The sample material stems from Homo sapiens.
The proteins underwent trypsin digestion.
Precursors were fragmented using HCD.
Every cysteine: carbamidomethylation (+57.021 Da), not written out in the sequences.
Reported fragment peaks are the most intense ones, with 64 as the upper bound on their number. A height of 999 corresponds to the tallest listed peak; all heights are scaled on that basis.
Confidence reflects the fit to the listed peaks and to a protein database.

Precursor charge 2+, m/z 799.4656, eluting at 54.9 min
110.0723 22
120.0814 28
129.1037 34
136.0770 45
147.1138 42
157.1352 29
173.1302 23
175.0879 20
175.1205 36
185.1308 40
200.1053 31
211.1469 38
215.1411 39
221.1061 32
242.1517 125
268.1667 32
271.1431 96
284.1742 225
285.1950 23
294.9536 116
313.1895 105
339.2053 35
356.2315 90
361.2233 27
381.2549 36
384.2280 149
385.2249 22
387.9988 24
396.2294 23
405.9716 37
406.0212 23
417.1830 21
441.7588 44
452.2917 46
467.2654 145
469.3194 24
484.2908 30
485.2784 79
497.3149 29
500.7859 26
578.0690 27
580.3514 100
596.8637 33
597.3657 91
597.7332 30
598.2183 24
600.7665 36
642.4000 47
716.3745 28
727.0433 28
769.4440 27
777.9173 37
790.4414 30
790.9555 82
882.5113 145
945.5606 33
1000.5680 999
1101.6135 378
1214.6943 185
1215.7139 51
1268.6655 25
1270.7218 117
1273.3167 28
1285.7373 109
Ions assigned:
- y1 +K, 147.1138
- y1-H2O, 129.1037
- a2, 242.1517
- precursor-H2O(2+), 790.4414
- precursor-NH3(2+), 790.9555
Likeliest peptide: [Acetyl]-INGGLTSISDLPKLK (confidence 0.60)
Observed mass: 1596.917 Da